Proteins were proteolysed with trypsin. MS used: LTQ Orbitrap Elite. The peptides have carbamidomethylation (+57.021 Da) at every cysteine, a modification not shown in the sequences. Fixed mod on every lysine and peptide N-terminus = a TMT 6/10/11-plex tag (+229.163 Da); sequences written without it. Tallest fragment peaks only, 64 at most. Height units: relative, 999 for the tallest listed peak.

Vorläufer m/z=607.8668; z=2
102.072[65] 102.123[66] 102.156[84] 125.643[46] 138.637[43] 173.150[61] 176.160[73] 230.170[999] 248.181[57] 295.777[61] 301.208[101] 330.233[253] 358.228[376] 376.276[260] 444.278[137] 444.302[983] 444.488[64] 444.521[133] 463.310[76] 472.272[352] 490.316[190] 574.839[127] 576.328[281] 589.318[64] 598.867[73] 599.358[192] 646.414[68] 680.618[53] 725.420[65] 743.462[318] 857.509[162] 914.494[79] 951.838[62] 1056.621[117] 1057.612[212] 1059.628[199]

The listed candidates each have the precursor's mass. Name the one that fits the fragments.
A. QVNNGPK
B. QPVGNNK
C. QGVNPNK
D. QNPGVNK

Best fit: D
Series b and y, matched ions: 3 for A, 5 for B, 5 for C and 8 for D.

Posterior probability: 0.99
Fragment matches: 376.276 = y1, 490.316 = y2, 646.414 = y4, 743.462 = y5, 857.509 = y6, 358.228 = b1, 472.272 = b2, 725.420 = b5, 330.233 = a1, 444.278 = a2, 598.867 = p-H2O(2+), 599.358 = p-NH3(2+), 230.170 = cleaved tag